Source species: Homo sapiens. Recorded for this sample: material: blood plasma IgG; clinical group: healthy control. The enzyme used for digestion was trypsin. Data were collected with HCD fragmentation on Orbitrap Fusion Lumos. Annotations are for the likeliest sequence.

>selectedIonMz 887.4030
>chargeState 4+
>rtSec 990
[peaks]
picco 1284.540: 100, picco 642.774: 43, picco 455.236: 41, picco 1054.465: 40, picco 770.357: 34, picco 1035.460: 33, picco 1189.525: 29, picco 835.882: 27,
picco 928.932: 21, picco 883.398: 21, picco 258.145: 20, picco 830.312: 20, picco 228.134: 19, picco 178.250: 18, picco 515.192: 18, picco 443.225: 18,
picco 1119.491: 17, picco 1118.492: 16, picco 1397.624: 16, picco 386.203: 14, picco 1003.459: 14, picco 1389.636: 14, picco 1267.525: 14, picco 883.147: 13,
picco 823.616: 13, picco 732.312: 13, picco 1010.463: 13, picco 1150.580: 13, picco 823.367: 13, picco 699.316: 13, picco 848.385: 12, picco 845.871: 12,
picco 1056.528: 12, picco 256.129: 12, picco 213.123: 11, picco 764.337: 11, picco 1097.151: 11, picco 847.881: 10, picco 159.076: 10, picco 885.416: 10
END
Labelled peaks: y(4) = 455.236, y(6) = 770.357, y(11) = 1284.540, y(11)²⁺ = 642.774, y(12) = 1397.624, y(12)²⁺ = 699.316, y(15)²⁺ = 835.882, y(16)²⁺ = 885.416, y(17)²⁺ = 928.932, y(18)²⁺ = 1010.463, y(27)³⁺ = 1035.460, y(28)³⁺ = 1054.465, y(29)³⁺ = 1097.151, y(30)⁴⁺ = 847.881, b(2) = 159.076, b(3) = 258.145, b(4) = 386.203, b(5) = 443.225, b(11) = 1150.580, b(14)²⁺ = 764.337, b(15)²⁺ = 845.871, y(11)-NH3 = 1267.525, precursor-NH3⁴⁺ = 883.147, int. VQ = 228.134, int. PGC[+57.0215]AE = 515.192, precursor-NH3⁴⁺ isotope = 883.398
First choice: SAVQGPPERDLC[+57.0215]GC[+57.0215]YSVSSVLPGC[+57.0215]AEPW[+31.9898]NHGK 40%